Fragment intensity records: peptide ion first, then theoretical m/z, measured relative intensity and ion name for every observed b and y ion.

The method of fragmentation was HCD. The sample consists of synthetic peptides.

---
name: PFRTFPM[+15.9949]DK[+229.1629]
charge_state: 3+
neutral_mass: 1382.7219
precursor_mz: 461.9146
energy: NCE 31
peaks:
- [201.1184, 0.01, "b3++"]
- [245.1284, 0.03, "b2+"]
- [251.6423, 0.05, "b4++"]
- [319.6727, 0.03, "y3++"]
- [325.1765, 0.25, "b5++"]
- [368.1991, 0.63, "y4++"]
- [373.7029, 0.40, "b6++"]
- [376.2757, 0.67, "y1+"]
- [401.2296, 0.17, "b3+"]
- [441.7333, 0.02, "y5++"]
- [447.2206, 0.05, "b7++"]
- [491.3027, 1.00, "y2+"]
- [502.2773, 0.15, "b4+"]
- [504.7340, 0.03, "b8++"]
- [570.3077, 0.18, "y7++"]
- [638.3381, 0.29, "y3+"]
- [643.8419, 0.69, "y8++"]
- [649.3456, 0.98, "b5+"]
- [735.3909, 0.11, "y4+"]

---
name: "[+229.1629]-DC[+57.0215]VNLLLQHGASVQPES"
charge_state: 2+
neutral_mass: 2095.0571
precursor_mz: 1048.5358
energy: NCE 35
peaks:
- [235.0925, 0.07, "y2+"]
- [332.1452, 0.37, "y3+"]
- [345.1971, 0.30, "b1+"]
- [460.2038, 0.04, "y4+"]
- [505.2278, 0.16, "b2+"]
- [604.2962, 0.17, "b3+"]
- [661.8580, 0.33, "b9++"]
- [689.8699, 0.03, "y13++"]
- [690.3688, 0.88, "b10++"]
- [718.3391, 0.54, "b4+"]
- [725.8873, 0.74, "b11++"]
- [746.8914, 0.03, "y14++"]
- [769.4034, 0.51, "b12++"]
- [796.4255, 0.08, "y15++"]
- [818.9376, 0.13, "b13++"]
- [831.4232, 0.86, "b5+"]
- [882.9669, 0.64, "b14++"]
- [911.4218, 0.07, "y9+"]
- [944.5073, 1.00, "b6+"]
- [996.0145, 0.05, "b16++"]
- [1057.5913, 0.72, "b7+"]
- [1185.6499, 0.66, "b8+"]
- [1322.7089, 0.05, "b9+"]
- [1379.7303, 0.03, "b10+"]
- [1537.7994, 0.04, "b12+"]

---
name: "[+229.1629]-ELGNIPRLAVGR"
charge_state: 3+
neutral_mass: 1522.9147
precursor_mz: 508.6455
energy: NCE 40
peaks:
- [175.1190, 0.37, "y1+"]
- [232.1404, 0.07, "y2+"]
- [331.2088, 0.14, "y3+"]
- [359.2128, 0.23, "b1+"]
- [384.7456, 0.13, "y7++"]
- [402.2459, 0.17, "y4+"]
- [441.2876, 0.05, "y8++"]
- [472.2969, 0.15, "b2+"]
- [498.3091, 0.05, "y9++"]
- [505.3032, 0.14, "b7++"]
- [515.3300, 0.27, "y5+"]
- [526.8198, 0.08, "y10++"]
- [529.3184, 0.39, "b3+"]
- [561.8453, 0.05, "b8++"]
- [583.3618, 0.46, "y11++"]
- [597.3638, 0.16, "b9++"]
- [643.3613, 1.00, "b4+"]
- [646.8980, 0.06, "b10++"]
- [675.4088, 0.11, "b11++"]
- [756.4453, 0.16, "b5+"]
- [768.4839, 0.04, "y7+"]
- [1165.7164, 0.02, "y11+"]

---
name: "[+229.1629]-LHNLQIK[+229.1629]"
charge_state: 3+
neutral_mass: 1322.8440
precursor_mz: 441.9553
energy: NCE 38
peaks:
- [240.6602, 0.46, "b2++"]
- [297.6817, 1.00, "b3++"]
- [343.2543, 0.51, "b1+"]
- [354.2237, 0.23, "b4++"]
- [376.2757, 0.79, "y1+"]
- [418.2530, 0.03, "b5++"]
- [480.3132, 0.83, "b2+"]
- [489.3598, 0.66, "y2+"]
- [594.3561, 0.36, "b3+"]
- [617.4184, 0.27, "y3+"]
- [707.4402, 0.11, "b4+"]
- [730.5024, 0.04, "y4+"]
- [835.4988, 0.02, "b5+"]

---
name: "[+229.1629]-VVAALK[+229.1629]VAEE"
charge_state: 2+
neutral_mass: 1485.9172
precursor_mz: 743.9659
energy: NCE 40
peaks:
- [148.0604, 0.02, "y1+"]
- [329.2386, 1.00, "b1+"]
- [428.3070, 0.58, "b2+"]
- [499.3441, 0.55, "b3+"]
- [520.8652, 0.65, "b6++"]
- [570.3813, 0.85, "b4+"]
- [605.9180, 0.25, "b8++"]
- [670.4393, 0.20, "b9++"]
- [683.4653, 0.37, "b5+"]
- [804.4664, 0.18, "y5+"]
- [917.5505, 0.12, "y6+"]
- [988.5876, 0.11, "y7+"]
- [1059.6248, 0.16, "y8+"]
- [1158.6931, 0.16, "y9+"]